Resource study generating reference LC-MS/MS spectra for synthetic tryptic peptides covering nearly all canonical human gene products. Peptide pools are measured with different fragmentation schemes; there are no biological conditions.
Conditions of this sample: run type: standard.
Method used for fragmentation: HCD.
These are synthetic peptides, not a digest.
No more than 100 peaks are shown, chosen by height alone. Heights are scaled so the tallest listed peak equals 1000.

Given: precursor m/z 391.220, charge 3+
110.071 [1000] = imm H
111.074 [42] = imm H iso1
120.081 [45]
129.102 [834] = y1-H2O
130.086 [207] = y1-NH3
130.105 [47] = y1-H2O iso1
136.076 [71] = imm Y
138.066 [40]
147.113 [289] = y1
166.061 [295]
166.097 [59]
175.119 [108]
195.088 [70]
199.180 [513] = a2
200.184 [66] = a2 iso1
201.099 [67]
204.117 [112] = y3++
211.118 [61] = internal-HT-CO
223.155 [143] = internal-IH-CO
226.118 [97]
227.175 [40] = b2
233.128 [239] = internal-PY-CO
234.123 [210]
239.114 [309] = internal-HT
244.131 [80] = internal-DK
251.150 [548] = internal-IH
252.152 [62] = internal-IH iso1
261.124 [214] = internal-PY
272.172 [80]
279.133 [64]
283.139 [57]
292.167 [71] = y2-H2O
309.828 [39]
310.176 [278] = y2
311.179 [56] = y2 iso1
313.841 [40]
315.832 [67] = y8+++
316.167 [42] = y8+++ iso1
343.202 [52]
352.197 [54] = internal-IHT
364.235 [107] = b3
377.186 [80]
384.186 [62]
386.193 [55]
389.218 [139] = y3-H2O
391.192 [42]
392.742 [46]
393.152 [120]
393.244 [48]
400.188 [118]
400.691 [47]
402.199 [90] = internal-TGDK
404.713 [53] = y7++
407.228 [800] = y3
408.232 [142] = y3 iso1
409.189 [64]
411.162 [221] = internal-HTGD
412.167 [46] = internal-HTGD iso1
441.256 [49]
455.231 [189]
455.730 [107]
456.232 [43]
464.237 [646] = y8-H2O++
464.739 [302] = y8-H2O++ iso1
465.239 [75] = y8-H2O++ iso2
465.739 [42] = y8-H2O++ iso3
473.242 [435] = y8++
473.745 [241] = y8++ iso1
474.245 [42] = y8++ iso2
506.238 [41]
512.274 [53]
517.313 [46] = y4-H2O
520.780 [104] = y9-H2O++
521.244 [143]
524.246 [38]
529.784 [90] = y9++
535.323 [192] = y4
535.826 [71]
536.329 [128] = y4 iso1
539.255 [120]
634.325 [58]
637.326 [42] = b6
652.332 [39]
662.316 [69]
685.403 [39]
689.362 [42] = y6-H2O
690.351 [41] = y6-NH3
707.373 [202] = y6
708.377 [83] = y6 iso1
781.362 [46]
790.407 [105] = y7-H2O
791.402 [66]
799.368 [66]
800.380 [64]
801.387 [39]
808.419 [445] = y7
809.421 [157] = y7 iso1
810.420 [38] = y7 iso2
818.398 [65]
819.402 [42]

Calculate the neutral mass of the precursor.
In daltons, 1170.638, from (m/z − 1.00728) × 3.

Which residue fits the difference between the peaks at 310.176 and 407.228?
Subtraction gives 97.052, which matches the residue mass of proline (P) (97.053).

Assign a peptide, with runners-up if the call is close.
IIHTGDKPYK, almost certain, 99%